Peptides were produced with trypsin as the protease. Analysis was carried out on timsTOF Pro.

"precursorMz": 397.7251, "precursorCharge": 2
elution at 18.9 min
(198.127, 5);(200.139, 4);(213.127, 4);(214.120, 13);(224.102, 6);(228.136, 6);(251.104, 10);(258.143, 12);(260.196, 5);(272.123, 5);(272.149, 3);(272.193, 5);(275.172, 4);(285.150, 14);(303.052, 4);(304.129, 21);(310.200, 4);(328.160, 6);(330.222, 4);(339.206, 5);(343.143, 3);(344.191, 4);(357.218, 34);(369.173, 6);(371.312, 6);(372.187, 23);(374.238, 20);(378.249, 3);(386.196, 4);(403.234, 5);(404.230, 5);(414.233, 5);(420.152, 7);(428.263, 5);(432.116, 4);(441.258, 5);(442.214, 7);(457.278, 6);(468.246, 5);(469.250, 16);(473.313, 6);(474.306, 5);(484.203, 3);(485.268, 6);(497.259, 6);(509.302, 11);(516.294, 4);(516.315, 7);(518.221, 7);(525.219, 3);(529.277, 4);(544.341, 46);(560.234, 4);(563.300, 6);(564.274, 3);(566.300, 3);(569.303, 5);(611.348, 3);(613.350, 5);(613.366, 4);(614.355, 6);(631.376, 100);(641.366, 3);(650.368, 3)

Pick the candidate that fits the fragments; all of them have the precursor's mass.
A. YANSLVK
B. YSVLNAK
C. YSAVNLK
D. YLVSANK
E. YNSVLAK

Option: C; peptide: YSAVNLK. Matching b and y ions: 1 for A, 3 for B, 6 for C, 1 for D and 1 for E.

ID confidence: 0.99
Explained peaks: 214.120 [internal-VN], 251.104 [b2], 258.143 [internal-SAV], 260.196 [y2], 304.129 [b3-H2O], 357.218 [y3-NH3], 372.187 [internal-SAVN], 374.238 [y3], 473.313 [y4], 518.221 [b5-NH3], 544.341 [y5], 613.366 [y6-H2O], 614.355 [y6-NH3], 631.376 [y6]